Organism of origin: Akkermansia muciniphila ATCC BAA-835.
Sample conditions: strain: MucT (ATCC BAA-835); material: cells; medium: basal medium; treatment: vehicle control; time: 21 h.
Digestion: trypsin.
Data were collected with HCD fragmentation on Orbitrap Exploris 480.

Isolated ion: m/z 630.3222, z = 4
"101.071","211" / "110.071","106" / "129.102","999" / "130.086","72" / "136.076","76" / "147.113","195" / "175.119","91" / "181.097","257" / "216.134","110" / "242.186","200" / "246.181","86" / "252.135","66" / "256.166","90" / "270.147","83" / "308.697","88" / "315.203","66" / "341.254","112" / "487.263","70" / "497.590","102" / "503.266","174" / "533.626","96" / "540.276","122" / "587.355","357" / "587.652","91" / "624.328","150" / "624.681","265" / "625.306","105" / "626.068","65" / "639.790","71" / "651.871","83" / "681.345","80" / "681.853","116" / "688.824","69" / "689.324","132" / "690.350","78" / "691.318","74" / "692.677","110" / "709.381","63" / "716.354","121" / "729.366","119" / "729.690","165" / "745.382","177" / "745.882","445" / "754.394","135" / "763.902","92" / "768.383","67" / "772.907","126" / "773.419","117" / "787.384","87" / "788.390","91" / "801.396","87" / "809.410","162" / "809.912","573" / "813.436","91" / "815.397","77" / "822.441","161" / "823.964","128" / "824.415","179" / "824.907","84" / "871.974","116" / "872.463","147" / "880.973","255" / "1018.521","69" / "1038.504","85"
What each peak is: imm(Q) 101.07 | y1 175.12 | b2 216.13 | y5(2+) 308.70 | b3 315.20 | precursor-NH3(4+) 626.07 | y17(3+) 692.68 | y19(3+) 768.38 | y14-H2O(2+) 815.40 | y14(2+) 824.42 | y17(2+) 1038.50
Likeliest peptide: SKVQWEISNDEVTDRDTALRR (prob. 90%)
PTMs: none; Chemical formula: C105H172N34O38; Error: +1.0 ppm; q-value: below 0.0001; Organism: Akkermansia muciniphila; Stretches of unproven order: S1-K2, W5-I7, S8-D16, T17-R20